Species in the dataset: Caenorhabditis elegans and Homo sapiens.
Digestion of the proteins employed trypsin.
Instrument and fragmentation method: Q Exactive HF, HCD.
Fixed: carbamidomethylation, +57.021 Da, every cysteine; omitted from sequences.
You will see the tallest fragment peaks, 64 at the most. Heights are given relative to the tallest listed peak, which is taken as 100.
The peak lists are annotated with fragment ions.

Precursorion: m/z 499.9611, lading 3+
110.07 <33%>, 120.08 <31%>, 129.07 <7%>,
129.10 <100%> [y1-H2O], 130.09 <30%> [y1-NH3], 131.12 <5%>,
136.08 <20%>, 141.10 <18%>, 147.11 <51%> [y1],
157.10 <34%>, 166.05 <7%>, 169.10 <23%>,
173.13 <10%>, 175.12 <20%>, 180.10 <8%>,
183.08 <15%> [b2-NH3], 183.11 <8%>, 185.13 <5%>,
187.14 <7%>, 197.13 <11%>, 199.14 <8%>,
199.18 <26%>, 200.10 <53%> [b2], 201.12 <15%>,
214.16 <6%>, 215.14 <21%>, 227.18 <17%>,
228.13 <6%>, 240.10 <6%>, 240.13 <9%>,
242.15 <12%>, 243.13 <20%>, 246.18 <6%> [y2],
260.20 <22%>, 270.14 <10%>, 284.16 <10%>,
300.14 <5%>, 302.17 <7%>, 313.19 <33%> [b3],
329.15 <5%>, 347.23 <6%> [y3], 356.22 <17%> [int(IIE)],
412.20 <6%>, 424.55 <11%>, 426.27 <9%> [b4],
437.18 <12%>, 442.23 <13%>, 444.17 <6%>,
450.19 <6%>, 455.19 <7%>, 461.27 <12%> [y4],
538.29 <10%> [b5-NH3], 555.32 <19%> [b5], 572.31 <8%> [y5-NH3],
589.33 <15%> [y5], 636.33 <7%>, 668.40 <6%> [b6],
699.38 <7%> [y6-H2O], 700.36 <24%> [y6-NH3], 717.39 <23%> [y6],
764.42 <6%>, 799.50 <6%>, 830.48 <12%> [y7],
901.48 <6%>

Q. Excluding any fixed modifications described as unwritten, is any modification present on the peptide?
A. No modifications to list.

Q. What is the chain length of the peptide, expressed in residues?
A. 13 residues long.

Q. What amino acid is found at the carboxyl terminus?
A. Lysine, K.

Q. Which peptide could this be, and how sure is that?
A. AQIIEILQQNTVK
Probability correct: 99%